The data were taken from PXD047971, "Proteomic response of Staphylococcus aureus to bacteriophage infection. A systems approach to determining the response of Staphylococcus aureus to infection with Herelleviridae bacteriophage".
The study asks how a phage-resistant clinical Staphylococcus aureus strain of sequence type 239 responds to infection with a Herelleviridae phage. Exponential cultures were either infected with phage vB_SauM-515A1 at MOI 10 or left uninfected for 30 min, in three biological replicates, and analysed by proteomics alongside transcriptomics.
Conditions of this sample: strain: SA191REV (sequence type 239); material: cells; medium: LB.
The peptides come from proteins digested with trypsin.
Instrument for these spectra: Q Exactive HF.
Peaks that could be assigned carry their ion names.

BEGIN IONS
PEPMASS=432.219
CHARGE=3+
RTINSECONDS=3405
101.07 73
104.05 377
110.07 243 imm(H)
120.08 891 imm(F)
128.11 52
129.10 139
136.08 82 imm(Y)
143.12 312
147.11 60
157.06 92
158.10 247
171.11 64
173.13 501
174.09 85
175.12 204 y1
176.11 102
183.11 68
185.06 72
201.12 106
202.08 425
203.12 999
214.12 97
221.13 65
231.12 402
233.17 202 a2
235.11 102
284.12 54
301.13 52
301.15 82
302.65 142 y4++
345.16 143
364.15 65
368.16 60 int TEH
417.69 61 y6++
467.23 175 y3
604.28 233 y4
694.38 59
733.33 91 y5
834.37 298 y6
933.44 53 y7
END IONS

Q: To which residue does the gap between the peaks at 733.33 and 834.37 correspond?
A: The observed gap, 101.04, agrees with the residue mass of threonine (T), 101.05.

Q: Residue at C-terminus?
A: R, arginine.

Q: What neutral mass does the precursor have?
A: 1293.635 Da, where the mass equals 3 times (m/z − 1.00728).

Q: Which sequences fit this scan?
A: LFTVTEHYER (0.99)

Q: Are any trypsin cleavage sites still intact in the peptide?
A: No.

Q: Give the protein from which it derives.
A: D-alanine aminotransferase (dat, P63511), residues 42 to 51.